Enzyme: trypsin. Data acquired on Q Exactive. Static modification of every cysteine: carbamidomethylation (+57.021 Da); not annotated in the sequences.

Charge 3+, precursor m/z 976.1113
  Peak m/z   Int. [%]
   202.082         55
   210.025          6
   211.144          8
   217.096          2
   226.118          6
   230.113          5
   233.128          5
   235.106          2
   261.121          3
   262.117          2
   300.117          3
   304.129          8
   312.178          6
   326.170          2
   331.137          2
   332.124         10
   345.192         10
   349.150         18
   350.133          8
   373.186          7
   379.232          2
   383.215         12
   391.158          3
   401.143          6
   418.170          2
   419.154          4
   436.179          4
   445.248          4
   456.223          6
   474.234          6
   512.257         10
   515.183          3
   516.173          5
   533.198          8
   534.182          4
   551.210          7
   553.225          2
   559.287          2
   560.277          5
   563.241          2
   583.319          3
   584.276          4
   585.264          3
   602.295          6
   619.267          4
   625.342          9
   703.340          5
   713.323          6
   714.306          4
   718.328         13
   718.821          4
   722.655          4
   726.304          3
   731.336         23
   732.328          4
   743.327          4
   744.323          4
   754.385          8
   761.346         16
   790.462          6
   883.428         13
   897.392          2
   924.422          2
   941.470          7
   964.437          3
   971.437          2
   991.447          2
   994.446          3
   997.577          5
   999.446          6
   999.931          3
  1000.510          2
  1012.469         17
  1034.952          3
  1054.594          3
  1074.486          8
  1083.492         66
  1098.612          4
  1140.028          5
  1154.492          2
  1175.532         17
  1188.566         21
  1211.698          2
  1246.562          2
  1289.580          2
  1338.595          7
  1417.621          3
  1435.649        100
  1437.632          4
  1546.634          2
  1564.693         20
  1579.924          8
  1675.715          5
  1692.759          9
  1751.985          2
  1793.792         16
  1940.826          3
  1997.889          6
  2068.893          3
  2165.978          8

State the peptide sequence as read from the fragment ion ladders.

With m/z 976.1113 and charge 3+, the precursor has a neutral mass of 2925.312 Da.

From a start of water plus a proton (19.018), the y ions read from the C-terminal end:
y2 312.178: +293.160 = perhaps H + R (order unknown)
y3 383.215: +71.037 = A
y4 512.257: +129.042 = E
y5 625.342: +113.085 = L/I
y6 754.385: +129.043 = E
y7 883.428: +129.043 = E
y8 1012.469: +129.041 = E
y9 1175.532: +163.063 = Y
y10 1338.595: +163.063 = Y
y11 1435.649: +97.054 = P
y12 1564.693: +129.044 = E
y13 1692.759: +128.066 = Q
y14 1793.792: +101.033 = T
y16 1997.889: +204.097 = perhaps F + G (order unknown)
y18 2165.978: +168.089 = perhaps A + P (order unknown)
Step from the final y ion to the whole peptide (MH+): 760.34 = an unread stretch

b series (read from the N-terminus; start 1.007, a proton):
b2 202.082: +201.075 = perhaps N + S (order unknown)
b3 349.150: +147.068 = F
b4 436.179: +87.029 = S
b5 551.210: +115.031 = D
b7 761.346: +210.136 = perhaps L/I + P (order unknown)

What the steps support is [201.075 Da]FSD[210.136 Da][168.089 Da][204.097 Da]TQEPYYEEELEA[293.160 Da]; they leave the rest open. L is written for L/I.

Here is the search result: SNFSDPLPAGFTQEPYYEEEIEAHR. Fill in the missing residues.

- SN: calculated 201.075, observed 201.075
- PL: calculated 210.137, observed 210.136
- PA: calculated 168.090, observed 168.089
- GF: calculated 204.090, observed 204.097
- HR: calculated 293.160, observed 293.160
Its calculated mass is 2925.309 Da, and the precursor gives 2925.312.

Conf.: 0.99
Peak identities: 1435.649: y11, 1083.492: y18++, 202.082: b2, 1188.566: y20++, 1564.693: y12, 349.150: b3, 1175.532: y9, 1012.469: y8, 1793.792: y14, 761.346: b7, 883.428: y7, 718.328: y11++, 383.215: y3, 332.124: b3-NH3, 512.257: y4, 1692.759: y13, 625.342: y5, 2165.978: y18, 754.385: y6, 1074.486: y18-H2O++, 350.133: internal-FSD, 211.144: internal-PL, 533.198: b5-H2O, 551.210: b5, 373.186: internal-PAGF, 1338.595: y10, 226.118: internal-PAG, 999.446: y16++, 1997.889: y16, 602.295: internal-PAGFTQ, 474.234: internal-PAGFT, 312.178: y2, 1675.715: y13-NH3, 233.128: internal-PY-CO, 230.113: internal-TQ, 1140.028: y19++, 744.323: b7-NH3, 534.182: b5-NH3, 436.179: b4, 419.154: b4-NH3, 300.117: internal-SDP, 261.121: internal-PY, 1289.580: y22++, 418.170: b4-H2O, 235.106: internal-FS, 217.096: internal-FS-H2O, 331.137: b3-H2O, 262.117: internal-NF, 326.170: internal-DPL, 379.232: internal-PLPA